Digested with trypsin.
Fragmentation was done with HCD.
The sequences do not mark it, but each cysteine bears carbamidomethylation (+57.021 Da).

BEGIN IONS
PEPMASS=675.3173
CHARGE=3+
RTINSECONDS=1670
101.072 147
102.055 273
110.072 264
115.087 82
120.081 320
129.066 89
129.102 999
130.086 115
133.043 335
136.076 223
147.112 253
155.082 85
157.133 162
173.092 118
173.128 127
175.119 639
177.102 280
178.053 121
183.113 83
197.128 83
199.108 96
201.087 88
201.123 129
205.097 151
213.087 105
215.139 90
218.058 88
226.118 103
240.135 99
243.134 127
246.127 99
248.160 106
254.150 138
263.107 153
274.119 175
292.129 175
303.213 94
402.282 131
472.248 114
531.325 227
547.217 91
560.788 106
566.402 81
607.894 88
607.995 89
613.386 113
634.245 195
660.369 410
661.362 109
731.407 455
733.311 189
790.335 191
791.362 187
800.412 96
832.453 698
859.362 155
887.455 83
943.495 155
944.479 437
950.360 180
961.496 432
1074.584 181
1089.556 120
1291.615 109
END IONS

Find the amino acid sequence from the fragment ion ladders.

The neutral mass of the precursor (m/z 675.3173, 3+) is 2022.930 Da.

y ladder, read from the C-terminal end, beginning with water plus a proton (19.018):
y1 175.119: +156.101 = R
y2 303.213: +128.094 = K
y3 402.282: +99.069 = V
y4 531.325: +129.043 = E
y5 660.369: +129.044 = E
y6 731.407: +71.038 = A
y7 832.453: +101.046 = T
y8 961.496: +129.043 = E
y9 1074.584: +113.088 = L/I
From the last y ion to the intact peptide (MH+): 949.35 = a stretch that the mass alone does not identify

From the N-terminus, the b series, with one proton (1.007) as its origin:
b(n) 547.217: +546.210 = a stretch that the mass alone does not identify
b(n) 634.245: +87.028 = S
b(n) 733.311: +99.066 = V
b(n) 790.335: +57.024 = G
b(n) 950.360: +160.025 = C(+57.02)

These singly charged ions give only part of the sequence: <546.210>SVGCLETAEEVKR. L stands for leucine or isoleucine, which have the same mass.

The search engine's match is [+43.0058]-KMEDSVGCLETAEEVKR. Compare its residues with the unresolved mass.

[+43.0058]-KMED accounts for the 546.210 gap (calc. 546.211).
Its calculated mass is 2022.935 Da, and the precursor gives 2022.930.

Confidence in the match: very high, 99%
Fragment annotation: 175.119 is y1; 303.213 is y2; 402.282 is y3; 531.325 is y4; 660.369 is y5; 731.407 is y6; 832.453 is y7; 961.496 is y8; 1074.584 is y9; 1291.615 is y11; 547.217 is b4; 634.245 is b5; 733.311 is b6; 790.335 is b7; 950.360 is b8; 943.495 is y8-18; 944.479 is y8-17; 472.248 is y8-18(2+); 155.082 is TA-18 internal; 173.092 is TA internal; 201.087 is AE internal; 215.139 is LE-28 internal; 218.058 is GC internal; 243.134 is LE internal; 102.055 is imm E; 133.043 is imm C(cam)